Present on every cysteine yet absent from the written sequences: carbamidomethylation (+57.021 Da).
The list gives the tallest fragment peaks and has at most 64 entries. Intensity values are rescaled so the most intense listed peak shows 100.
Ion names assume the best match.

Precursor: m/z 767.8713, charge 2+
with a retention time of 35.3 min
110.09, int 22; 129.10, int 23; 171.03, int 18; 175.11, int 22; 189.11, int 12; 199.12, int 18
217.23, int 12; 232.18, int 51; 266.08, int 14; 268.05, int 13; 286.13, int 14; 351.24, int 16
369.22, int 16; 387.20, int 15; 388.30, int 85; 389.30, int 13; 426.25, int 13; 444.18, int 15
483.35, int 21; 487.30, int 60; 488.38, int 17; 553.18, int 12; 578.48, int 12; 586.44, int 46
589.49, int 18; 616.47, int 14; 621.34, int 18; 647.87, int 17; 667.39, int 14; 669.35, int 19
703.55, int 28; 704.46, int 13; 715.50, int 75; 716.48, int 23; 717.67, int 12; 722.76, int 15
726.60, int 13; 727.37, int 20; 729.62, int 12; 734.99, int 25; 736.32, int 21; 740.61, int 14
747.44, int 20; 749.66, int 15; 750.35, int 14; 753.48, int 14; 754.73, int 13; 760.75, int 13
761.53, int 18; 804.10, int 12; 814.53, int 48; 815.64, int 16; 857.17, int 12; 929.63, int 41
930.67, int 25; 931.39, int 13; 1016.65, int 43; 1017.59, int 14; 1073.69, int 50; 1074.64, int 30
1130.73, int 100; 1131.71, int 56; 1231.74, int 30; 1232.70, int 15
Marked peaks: y1 +R 175.11; y2 +G 232.18; y4 +GV 388.30; y5 +V 487.30; y6 +V 586.44; y7 +E 715.50; y8 +V 814.53; y9 +D 929.63; y10 +S 1016.65; y11 +G 1073.69; y12 +G 1130.73; y13 +T 1231.74; y13^2 616.47; y15^2 +SS 703.55; b2 +ES 217.23; b2-H2O 199.12; b3-H2O 286.13; b4-H2O 387.20; b5-H2O 444.18; b10-H2O 931.39; a2 189.11; y4 isotope 389.30; y5 isotope 488.38; y7 isotope 716.48; y8 isotope 815.64; y9 isotope 930.67; y10 isotope 1017.59; y11 isotope 1074.64; y12 isotope 1131.71; y13 isotope 1232.70
Call: ESSTGGSDVEVVGVGR (prob. 99%)
Modified residues: none | Monoisotopic mass: 1533.7271 Da | Matched intensity: 65% | Bonds covered: 14 of 15 | Protein match: SWI2/SNF2-containing PHD finger protein (TGME49_236970, S8EW83) | Position in protein: 2305-2320 | Organism: Toxoplasma gondii

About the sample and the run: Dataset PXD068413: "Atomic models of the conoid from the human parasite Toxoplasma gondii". Source organism: Toxoplasma gondii. Digest: trypsin. Acquired on Orbitrap Eclipse. Expect fragment mass errors of up to 0.5 m/z.